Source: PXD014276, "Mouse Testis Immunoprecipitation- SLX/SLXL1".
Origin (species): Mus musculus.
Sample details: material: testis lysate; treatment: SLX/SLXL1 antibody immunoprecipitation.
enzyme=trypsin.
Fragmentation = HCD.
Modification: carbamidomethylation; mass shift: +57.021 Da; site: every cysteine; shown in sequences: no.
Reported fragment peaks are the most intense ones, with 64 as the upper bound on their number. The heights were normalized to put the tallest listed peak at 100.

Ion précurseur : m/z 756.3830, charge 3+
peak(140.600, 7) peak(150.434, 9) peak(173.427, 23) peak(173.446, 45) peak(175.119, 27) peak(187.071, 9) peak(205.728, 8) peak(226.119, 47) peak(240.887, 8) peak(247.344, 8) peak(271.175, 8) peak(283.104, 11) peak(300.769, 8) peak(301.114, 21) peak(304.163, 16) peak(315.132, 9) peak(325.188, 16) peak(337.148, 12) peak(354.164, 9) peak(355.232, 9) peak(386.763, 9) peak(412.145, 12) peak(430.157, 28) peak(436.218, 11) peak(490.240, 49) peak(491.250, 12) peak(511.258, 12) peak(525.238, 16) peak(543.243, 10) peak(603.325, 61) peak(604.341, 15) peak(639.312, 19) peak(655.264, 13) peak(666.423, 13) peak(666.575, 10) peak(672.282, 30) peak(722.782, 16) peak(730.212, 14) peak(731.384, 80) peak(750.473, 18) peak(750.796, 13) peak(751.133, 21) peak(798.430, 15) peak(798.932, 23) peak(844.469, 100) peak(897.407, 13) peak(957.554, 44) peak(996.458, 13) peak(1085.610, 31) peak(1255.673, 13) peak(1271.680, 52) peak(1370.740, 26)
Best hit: DGQELEPQVGEQLLQLWER (prob. 99%)
Modifications: none; Chemical formula: C99H155N27O34; Mass error: +1.8 ppm; Bonds covered: 14 of 18; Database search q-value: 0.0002; Source protein: 3'-5' RNA helicase YTHDC2 (Ythdc2, B2RR83); Position in protein: 1417-1435; Protein's organism: Mus musculus; Order not fixed by the main ion series: D1-Q3, P7-Q8, G10-E11
Annotation: {"y1 +R": 175.12, "y2 +E": 304.16, "y3 +W": 490.24, "y4 +L": 603.33, "y5 +Q": 731.38, "y6 +L": 844.47, "y7 +L": 957.55, "y8 +Q": 1085.61, "y10 +GE": 1271.68, "y11 +V": 1370.74, "y13 2+ +PQ": 798.43, "b3 +DGQ": 301.11, "b4 +E": 430.16, "b5 +L": 543.24, "b6 +E": 672.28, "b8 +PQ": 897.41, "b9 +V": 996.46, "b3-H2O": 283.10, "b4-H2O": 412.15, "b6-NH3": 655.26, "int(GE)": 187.07, "int(PQ)": 226.12, "int(GQE)": 315.13, "int(PQV)": 325.19, "int(QLL)": 355.23, "int(PQVGEQ)": 639.31, "y13 2+ M+1": 798.93}